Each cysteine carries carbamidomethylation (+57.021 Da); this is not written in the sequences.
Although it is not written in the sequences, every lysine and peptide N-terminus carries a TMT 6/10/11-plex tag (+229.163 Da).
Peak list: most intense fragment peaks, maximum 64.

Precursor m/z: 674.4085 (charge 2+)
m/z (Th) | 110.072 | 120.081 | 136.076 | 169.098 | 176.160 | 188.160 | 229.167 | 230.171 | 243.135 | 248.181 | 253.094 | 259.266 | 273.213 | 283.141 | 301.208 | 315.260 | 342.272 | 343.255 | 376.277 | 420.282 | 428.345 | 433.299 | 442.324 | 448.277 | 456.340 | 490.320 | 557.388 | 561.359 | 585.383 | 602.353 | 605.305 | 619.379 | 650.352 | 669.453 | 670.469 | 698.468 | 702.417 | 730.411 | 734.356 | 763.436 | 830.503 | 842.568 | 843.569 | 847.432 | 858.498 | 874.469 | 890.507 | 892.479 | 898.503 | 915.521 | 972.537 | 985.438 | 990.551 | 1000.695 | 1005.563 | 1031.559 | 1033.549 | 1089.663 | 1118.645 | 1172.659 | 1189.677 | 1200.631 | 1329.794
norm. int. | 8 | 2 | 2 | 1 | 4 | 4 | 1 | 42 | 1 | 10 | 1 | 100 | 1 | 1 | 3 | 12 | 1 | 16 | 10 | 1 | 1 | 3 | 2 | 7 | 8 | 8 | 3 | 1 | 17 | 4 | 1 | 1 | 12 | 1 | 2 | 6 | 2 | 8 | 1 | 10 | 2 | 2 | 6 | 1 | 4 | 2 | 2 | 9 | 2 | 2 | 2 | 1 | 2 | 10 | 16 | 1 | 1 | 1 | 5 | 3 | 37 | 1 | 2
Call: ILELCGGK 0.99
Modifications: only the fixed ones
Theoretical neutral mass: 1346.7998 Da
Mass error: +2.0 ppm
Explained intensity: 43%
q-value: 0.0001
From protein: Putative PTS system EIIBC component YbbF (ybbF, Q797S1)
Observed mass: 1346.802 Da
Stretches of unproven order: none
Peak identities:
- 230.171: intact tag
- 315.260: a1
- 343.255: b1
- 376.277: y1
- 428.345: a2
- 433.299: y2
- 456.340: b2
- 490.320: y3
- 557.388: a3
- 585.383: b3
- 650.352: y4
- 670.469: a4
- 698.468: b4
- 763.436: y5
- 830.503: a5
- 858.498: b5
- 874.469: y6-H2O
- 892.479: y6
- 915.521: b6
- 972.537: b7
- 1005.563: y7

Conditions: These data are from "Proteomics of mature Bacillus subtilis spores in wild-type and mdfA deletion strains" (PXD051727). The sample originates from Bacillus subtilis PY79. Recorded for this sample: strain: PY79; material: mature spores; extract: high pH reversed-phase peptide fraction; fraction: 6. Cleavage enzyme: trypsin. The data come from Orbitrap Fusion.